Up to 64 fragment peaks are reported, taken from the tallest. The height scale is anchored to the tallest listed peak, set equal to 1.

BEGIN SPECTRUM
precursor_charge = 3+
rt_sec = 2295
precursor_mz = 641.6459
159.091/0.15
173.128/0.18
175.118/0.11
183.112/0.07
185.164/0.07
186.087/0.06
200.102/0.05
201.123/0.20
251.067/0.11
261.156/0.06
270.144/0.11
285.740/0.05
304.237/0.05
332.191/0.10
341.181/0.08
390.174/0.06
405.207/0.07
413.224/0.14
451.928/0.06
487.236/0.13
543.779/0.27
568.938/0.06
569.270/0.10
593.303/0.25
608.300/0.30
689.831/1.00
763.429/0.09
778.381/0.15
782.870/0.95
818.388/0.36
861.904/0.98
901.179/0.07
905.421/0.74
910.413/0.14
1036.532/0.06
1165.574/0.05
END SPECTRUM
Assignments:
175.118,y1
405.207,y3
487.236,y8^2
543.779,y9^2
608.300,y10^2
689.831,y11^2
782.870,y12^2
818.388,y13^2
861.904,y14^2
905.421,y15^2
201.123,b2
183.112,b2-18
270.144,b3-18
341.181,b4-18
173.128,a2
569.270,internal PARDE
159.091,W immonium
Top hit: LSSAWYELPARDETER
Confidence in the match: very high
Chemical formula: C84H127N23O29 | Error: -0.6 ppm | Backbone bonds with an ion: 10 of 15 | Source protein: Probable arabinosyltransferase A (MSMEG_6389, A0R614) | Position in protein: 839-854 | Taxon: Mycolicibacterium smegmatis | Observed mass: 1921.916 Da

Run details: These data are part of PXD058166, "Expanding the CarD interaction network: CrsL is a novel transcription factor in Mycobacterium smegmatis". Biological source: Mycolicibacterium smegmatis. Peptides were produced with trypsin as the protease. Instrument and fragmentation method: Orbitrap Fusion Lumos, HCD.